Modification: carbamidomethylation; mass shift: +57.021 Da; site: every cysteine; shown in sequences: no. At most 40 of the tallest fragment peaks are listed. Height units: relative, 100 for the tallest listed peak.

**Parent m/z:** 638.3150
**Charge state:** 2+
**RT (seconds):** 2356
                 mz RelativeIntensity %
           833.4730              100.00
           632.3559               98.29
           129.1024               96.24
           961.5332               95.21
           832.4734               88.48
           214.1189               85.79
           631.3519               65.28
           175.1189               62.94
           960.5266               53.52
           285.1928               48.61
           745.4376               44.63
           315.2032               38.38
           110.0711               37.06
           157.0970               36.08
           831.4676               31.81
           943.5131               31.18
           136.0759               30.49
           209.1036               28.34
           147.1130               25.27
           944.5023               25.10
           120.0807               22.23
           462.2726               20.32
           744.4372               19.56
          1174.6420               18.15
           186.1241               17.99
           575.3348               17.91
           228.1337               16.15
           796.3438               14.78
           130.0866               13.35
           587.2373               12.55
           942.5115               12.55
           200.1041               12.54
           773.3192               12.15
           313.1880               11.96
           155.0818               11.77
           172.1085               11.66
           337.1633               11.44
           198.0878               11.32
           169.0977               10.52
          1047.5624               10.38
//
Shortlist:
  QAEQELDFPAK: 90%
Modified residues: none; Error: +0.9 ppm; Share of listed intensity explained: 18%; Backbone bonds with an ion: 4 of 10; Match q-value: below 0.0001; Observed mass: 1274.615 Da
Ions assigned: imm. F at 120.0807, y1-H2O at 129.1024, y1-NH3 at 130.0866, y1 at 147.1130, a2 at 172.1085, b2 at 200.1041, y3 at 315.2032, y4 at 462.2726, b7-H2O at 796.3438

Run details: Taxon: Oryctolagus cuniculus. Sample conditions: material: brain-derived extracellular vesicles. The digestion used trypsin. The mass spectrometer used for acquisition was Orbitrap Exploris 240.